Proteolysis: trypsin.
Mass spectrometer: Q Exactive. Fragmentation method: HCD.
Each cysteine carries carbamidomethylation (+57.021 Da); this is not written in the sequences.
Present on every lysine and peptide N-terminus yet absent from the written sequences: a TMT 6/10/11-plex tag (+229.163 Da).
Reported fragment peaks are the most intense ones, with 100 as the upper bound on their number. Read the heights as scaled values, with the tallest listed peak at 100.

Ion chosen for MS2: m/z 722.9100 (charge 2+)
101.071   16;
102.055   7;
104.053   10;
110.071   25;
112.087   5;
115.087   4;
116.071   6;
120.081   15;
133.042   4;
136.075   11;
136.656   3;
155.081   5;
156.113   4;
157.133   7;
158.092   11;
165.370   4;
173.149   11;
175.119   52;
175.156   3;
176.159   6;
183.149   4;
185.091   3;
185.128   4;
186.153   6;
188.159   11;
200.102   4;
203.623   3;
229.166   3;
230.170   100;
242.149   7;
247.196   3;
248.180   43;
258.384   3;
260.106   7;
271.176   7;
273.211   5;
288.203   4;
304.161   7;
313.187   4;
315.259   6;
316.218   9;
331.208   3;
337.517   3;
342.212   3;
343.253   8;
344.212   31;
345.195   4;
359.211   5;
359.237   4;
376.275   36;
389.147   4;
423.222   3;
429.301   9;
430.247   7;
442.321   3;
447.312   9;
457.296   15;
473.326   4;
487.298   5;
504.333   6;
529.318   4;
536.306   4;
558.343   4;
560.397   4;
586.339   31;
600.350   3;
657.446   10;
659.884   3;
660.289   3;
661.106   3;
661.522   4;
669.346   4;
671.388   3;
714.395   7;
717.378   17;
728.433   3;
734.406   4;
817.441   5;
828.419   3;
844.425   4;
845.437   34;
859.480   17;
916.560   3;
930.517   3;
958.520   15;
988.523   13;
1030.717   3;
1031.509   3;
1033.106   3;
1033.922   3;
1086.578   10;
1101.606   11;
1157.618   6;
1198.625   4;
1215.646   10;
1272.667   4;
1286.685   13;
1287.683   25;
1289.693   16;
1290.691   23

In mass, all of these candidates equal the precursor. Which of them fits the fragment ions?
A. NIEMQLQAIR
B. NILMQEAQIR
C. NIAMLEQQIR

Option A. For the b and y ions, the match counts are 17 for A, 9 for B and 7 for C.

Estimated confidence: almost certain
Interpreted peaks: 175.12 [y1], 288.20 [y2], 359.24 [y3], 487.30 [y4], 728.43 [y6], 859.48 [y7], 430.25 [y7²⁺], 988.52 [y8], 1101.61 [y9], 344.21 [b1], 457.30 [b2], 586.34 [b3], 717.38 [b4], 845.44 [b5], 958.52 [b6], 1086.58 [b7], 1157.62 [b8], 158.09 [y1-NH3], 271.18 [y2-NH3], 342.21 [y3-NH3], 316.22 [a1], 429.30 [a2], 558.34 [a3], 817.44 [a5], 714.40 [precursor-NH3²⁺], 313.19 [int. LQA], 389.15 [int. EMQ], 101.07 [immonium Q], 102.06 [immonium E], 104.05 [immonium M], 112.09 [immonium R-NH3], 230.17 [cleaved tag]
Likely interfering peptide: EAVAAGLLDK, charge 2, m/z 722.94; its peaks: 376.28 [y1], 529.32 [b3], 600.35 [b4], 671.39 [b5], 916.56 [y7]